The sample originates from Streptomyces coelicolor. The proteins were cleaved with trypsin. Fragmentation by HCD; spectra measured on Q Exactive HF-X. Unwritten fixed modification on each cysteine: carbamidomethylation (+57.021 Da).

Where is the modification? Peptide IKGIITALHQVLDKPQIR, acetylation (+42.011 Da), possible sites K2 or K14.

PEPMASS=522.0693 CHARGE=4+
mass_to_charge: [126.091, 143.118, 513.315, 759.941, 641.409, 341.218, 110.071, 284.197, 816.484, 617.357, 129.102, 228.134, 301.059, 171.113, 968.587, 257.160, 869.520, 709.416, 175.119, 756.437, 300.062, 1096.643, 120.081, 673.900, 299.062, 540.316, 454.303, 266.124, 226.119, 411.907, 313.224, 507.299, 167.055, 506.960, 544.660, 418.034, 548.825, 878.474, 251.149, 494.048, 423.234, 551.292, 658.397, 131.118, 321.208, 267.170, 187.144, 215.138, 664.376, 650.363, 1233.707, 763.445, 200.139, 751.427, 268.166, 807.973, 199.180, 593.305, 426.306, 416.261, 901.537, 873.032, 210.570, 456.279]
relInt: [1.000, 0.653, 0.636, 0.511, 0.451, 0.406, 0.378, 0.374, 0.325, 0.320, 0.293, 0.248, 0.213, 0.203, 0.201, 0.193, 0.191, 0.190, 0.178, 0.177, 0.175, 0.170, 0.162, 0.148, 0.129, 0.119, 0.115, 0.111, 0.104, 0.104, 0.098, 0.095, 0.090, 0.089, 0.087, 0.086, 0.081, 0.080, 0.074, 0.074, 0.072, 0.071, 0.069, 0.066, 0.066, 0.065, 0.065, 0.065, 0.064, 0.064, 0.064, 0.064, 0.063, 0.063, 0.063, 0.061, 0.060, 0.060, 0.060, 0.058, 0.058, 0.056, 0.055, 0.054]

On the basis of b3 at 341.218, y5 at 641.409 and y13^2 at 759.941, the site that fits is K2, not K14. Position of the modification: K2. Written out: IK(ac)GIITALHQVLDKPQIR.

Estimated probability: 0.99
Peak labels: 110.071 immonium H | 126.091 immonium K(ac)-NH3 | 143.118 immonium K(ac) | 171.113 b3^2 | 175.119 y1 | 187.144 int(IT-CO) | 200.139 int(K(ac)G-CO) | 215.138 int(IT) | 226.119 int(PQ) | 228.134 int(K(ac)G) | 251.149 int(LH) | 257.160 y4^2 | 266.124 int(HQ) | 267.170 b2-NH3 | 284.197 b2 | 313.224 a3 | 321.208 y5^2 | 341.218 b3 | 411.907 y10^3 | 416.261 y3 | 423.234 int(TALH) | 426.306 a4 | 454.303 b4 | 456.279 int(VLDK) | 506.960 y13^3 | 507.299 y13^3 M+1 | 513.315 y4 | 540.316 y9-NH3^2 | 544.660 y14^3 | 548.825 y9^2 | 617.357 y10^2 | 641.409 y5 | 673.900 y11^2 | 709.416 y12^2 | 751.427 y13-NH3^2 | 756.437 y6 | 759.941 y13^2 | 807.973 y14-NH3^2 | 816.484 y14^2 | 869.520 y7 | 873.032 y15^2 | 901.537 y16^2 | 968.587 y8 | 1096.643 y9 | 1233.707 y10